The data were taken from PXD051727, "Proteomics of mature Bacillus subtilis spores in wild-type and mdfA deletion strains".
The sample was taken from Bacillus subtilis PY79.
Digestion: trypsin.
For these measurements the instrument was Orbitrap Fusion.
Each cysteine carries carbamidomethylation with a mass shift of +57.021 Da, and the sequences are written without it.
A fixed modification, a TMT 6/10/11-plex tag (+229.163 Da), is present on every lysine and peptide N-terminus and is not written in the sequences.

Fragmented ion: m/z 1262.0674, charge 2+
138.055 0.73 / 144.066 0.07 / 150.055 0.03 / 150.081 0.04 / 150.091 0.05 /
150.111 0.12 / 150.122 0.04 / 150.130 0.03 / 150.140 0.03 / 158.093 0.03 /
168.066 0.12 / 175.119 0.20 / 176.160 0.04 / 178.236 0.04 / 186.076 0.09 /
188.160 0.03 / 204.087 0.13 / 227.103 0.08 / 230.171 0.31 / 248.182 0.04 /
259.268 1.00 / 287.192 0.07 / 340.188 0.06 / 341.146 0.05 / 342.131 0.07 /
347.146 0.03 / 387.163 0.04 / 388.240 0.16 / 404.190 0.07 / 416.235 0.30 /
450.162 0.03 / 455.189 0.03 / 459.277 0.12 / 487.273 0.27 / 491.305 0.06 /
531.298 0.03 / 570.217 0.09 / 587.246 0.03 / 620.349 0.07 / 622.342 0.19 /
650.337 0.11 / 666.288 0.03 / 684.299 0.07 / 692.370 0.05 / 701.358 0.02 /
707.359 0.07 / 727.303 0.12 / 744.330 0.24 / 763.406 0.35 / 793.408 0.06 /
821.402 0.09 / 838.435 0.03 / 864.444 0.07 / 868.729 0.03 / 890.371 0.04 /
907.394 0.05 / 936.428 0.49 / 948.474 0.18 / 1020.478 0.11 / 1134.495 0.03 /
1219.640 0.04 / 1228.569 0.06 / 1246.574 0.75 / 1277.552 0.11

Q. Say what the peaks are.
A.
y1: 175.119
y3: 404.190
y7: 744.330
y8: 907.394
y9: 1020.478
y11: 1246.574
b1: 287.192
b2: 416.235
b3: 487.273
b4: 650.337
b5: 707.359
b6: 821.402
b7: 936.428
b10: 1277.552
y1-NH3: 158.093
y3-NH3: 387.163
y7-NH3: 727.303
y8-NH3: 890.371
y11-H2O: 1228.569
a2: 388.240
a3: 459.277
a4: 622.342
a6: 793.408
int(PE): 227.103
int(PEL): 340.188
int(PGGE): 341.146
int(DPE): 342.131
int(YGND): 450.162
int(PGGEN): 455.189
int(PGGEND): 570.217
whole tag: 230.171

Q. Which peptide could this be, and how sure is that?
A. GEAYGNDPEDPELYPGGENDR
Match probability: 0.90
Other possibilities: nothing close

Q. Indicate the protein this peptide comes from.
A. Alanine--tRNA ligase (alaS, O34526), residues 177 to 197.